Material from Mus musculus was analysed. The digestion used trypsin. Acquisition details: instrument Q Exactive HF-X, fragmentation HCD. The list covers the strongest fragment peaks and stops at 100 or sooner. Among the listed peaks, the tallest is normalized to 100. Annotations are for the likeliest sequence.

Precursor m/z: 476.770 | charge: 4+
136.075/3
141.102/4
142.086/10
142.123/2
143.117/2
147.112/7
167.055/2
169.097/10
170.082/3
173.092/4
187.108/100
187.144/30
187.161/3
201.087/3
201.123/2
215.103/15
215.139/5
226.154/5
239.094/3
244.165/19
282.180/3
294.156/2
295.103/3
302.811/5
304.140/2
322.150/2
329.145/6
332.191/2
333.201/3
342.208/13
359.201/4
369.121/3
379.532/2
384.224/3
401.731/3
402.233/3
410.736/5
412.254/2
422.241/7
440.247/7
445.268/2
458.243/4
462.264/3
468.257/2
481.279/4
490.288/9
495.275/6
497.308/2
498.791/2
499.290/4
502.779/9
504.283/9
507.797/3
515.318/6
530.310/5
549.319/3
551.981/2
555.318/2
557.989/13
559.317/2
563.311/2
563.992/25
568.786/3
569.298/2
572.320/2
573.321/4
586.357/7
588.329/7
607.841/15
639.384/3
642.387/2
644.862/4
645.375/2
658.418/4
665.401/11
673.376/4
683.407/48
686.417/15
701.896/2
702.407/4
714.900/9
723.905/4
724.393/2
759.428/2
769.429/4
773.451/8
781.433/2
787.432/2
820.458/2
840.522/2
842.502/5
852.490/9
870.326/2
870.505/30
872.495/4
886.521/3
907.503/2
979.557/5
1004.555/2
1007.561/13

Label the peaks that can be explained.
ion	m/z
int PA-CO	141.102
y1	147.112
int PA	169.097
a2	187.108
int IT-CO	187.144
int VT	201.123
b2	215.103
int IT	215.139
y2-H2O	226.154
y2	244.165
int PAL	282.180
int PSH-H2O	304.140
int PSH	322.150
y7-H2O++	333.201
y7++	342.208
int TTR	359.201
y4-H2O	384.224
y8-H2O++	401.731
y4	402.233
y8++	410.736
b12+++	440.247
b9-H2O++	490.288
y5-H2O	497.308
b9++	499.290
y10++	502.779
y5	515.318
y15+++	530.310
y11++	559.317
y16+++	563.992
y6	586.357
y7-H2O	665.401
y7	683.407
b7-H2O	769.429
b7	787.432
y8	820.458
y9	907.503
b9-H2O	979.557
y10	1004.555

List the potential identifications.
DVTTRITLPSHPALGTPK 0.99

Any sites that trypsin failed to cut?
Uncut after R5; total 1.

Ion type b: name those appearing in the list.
b2, b7, b9 and b12.

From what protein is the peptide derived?
Histone deacetylase complex subunit SAP130 (Sap130, Q8BIH0), residues 314 to 331.

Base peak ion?
Ion a2 is the peak at m/z 187.108: the first 2 residues (DV), charge 1+, minus CO.